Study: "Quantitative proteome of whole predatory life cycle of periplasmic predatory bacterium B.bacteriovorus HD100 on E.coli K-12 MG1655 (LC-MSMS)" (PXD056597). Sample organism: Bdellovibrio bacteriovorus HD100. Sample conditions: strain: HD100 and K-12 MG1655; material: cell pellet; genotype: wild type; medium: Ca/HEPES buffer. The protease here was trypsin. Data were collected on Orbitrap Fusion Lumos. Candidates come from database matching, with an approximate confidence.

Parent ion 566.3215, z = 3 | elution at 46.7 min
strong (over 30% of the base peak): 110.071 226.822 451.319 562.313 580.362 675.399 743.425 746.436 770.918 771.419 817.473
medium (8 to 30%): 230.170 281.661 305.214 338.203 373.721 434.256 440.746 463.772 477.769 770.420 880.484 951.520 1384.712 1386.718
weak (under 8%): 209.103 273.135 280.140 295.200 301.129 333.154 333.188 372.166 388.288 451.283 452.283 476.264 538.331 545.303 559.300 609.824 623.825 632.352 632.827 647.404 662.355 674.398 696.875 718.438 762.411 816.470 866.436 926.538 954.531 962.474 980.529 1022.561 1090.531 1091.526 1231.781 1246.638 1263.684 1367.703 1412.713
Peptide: [TMTpro]-EQLAAHYEK[TMTpro]
Probability correct: 99%
Other contenders: none close
Modifications: a TMTpro tag on the N-terminus and a TMTpro tag on K9 | Matched intensity: 71% | Species: Bdellovibrio bacteriovorus | Precursor neutral mass: 1695.943 Da | Order not fixed by the main ion series: none
Explained peaks: {"110.071": "imm H", "209.103": "int AH", "273.135": "int HY-28", "280.140": "int AAH", "301.129": "int HY", "305.214": "tag ion", "372.166": "int AHY", "434.256": "b1", "440.746": "y4(2+)", "451.319": "y1", "476.264": "y5(2+)", "477.769": "b6(2+)", "559.300": "b7(2+)", "562.313": "b2", "580.362": "y2", "623.825": "b8(2+)", "632.352": "y8(2+)", "647.404": "a3", "675.399": "b3", "718.438": "a4", "743.425": "y3", "746.436": "b4", "817.473": "b5", "880.484": "y4", "926.538": "a6", "951.520": "y5", "954.531": "b6", "1022.561": "y6", "1246.638": "b8"}